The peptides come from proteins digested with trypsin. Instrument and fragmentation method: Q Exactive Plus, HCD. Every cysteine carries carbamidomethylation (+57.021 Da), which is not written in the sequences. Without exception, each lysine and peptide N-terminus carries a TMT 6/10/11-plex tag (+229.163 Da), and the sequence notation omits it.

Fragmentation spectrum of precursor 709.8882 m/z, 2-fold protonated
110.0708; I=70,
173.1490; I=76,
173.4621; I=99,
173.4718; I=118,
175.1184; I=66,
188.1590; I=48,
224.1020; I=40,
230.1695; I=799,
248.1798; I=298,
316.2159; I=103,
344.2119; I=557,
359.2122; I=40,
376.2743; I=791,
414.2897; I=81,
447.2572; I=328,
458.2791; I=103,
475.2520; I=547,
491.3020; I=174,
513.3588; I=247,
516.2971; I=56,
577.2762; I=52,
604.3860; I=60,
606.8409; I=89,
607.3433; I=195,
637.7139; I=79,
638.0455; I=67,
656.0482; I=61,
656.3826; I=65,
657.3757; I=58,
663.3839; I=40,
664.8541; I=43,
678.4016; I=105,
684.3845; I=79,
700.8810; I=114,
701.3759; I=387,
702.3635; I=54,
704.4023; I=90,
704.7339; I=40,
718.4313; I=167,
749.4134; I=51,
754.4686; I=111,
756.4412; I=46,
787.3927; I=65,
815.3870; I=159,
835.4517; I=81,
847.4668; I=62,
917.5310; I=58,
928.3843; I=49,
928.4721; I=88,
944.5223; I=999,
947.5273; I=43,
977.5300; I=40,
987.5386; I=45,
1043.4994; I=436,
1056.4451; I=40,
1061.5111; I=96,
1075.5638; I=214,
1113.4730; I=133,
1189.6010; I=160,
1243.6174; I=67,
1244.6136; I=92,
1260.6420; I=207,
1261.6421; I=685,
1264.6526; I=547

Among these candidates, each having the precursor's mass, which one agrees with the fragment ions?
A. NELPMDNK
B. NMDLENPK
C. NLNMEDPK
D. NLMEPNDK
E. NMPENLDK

E. Totals of matched b and y ions: 4 for A, 6 for B, 4 for C, 6 for D and 12 for E.

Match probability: 99%
Peak annotations:
m/z 230.1695: intact tag
m/z 316.2159: a1
m/z 344.2119: b1
m/z 376.2743: y1
m/z 447.2572: a2
m/z 475.2520: b2
m/z 491.3020: y2
m/z 604.3860: y3
m/z 700.8810: p-H2O(2+)
m/z 701.3759: p-NH3(2+)
m/z 718.4313: y4
m/z 787.3927: a5
m/z 815.3870: b5
m/z 847.4668: y5
m/z 928.4721: b6
m/z 944.5223: y6
m/z 1043.4994: b7
m/z 1075.5638: y7
Another precursor seems to contribute: ELNAVTGEK (2+), giving b4 657.3757, y4 663.3839, b5 756.4412, y7 947.5273